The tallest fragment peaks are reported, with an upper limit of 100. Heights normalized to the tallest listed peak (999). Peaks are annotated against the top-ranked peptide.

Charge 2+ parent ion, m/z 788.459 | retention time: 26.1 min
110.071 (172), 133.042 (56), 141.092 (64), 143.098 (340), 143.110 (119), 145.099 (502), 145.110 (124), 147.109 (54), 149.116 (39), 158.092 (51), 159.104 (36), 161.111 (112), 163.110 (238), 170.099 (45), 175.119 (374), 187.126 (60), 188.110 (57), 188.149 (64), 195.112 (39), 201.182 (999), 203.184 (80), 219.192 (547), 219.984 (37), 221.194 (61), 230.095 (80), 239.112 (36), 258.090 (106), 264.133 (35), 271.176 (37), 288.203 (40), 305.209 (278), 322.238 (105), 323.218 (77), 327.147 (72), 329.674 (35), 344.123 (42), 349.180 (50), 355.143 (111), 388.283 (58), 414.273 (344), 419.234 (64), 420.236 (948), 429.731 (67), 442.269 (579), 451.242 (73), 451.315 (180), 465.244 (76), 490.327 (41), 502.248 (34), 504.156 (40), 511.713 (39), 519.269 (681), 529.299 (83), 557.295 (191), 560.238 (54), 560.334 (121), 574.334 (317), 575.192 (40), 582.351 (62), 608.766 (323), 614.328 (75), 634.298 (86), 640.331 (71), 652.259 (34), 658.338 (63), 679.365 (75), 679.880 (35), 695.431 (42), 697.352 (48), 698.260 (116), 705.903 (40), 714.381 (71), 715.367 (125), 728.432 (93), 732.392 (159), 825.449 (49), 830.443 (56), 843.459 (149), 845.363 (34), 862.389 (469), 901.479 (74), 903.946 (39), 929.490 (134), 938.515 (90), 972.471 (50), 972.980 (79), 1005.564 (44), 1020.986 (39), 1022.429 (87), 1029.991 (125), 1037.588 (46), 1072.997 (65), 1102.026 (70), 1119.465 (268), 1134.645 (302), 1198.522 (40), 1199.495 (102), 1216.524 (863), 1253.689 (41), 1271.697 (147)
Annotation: 451.32 [y1], 582.35 [y2], 695.43 [y3], 938.52 [y6], 1037.59 [y7], 1134.65 [y8], 442.27 [b1], 414.27 [a1], 110.07 [immonium H], 305.21 [whole tag]
Best hit: (+304.21)-HPVGGELMK(+304.21)
Chance of being right: 0.90
Modified residues: an iTRAQ 8-plex tag on the N-terminus and an iTRAQ 8-plex tag on K9
Chemical formula: C56[13C]14H118N18[15N]2O18S
Calculated mass: 1574.9064 Da
Matched intensity: 15%
Cleavages seen: 6 of 8
From protein: Asparagine--tRNA ligase, cytoplasmic (C7M84_014166, A0A423SUA7)
Protein positions: 379-387
Organism: Penaeus vannamei
Looks chimeric with: (+304.21)-DHTGK(+304.21)PPC(+57.02)PMDC(+57.02)AIR, charge 3, m/z 788.40; its peaks: 175.12 [y1], 288.20 [y2], 519.27 [y4], 557.30 [b2], 658.34 [b3], 715.37 [b4], 862.39 [y7], 1119.47 [y9], 1216.52 [y10]

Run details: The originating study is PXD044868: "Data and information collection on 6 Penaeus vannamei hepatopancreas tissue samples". Organism(s): Penaeus vannamei. Recorded for this sample: material: hepatopancreas; treatment: white spot syndrome virus infection; time: 12 h post infection. Proteolytic enzyme: trypsin. Measured on Q Exactive HF.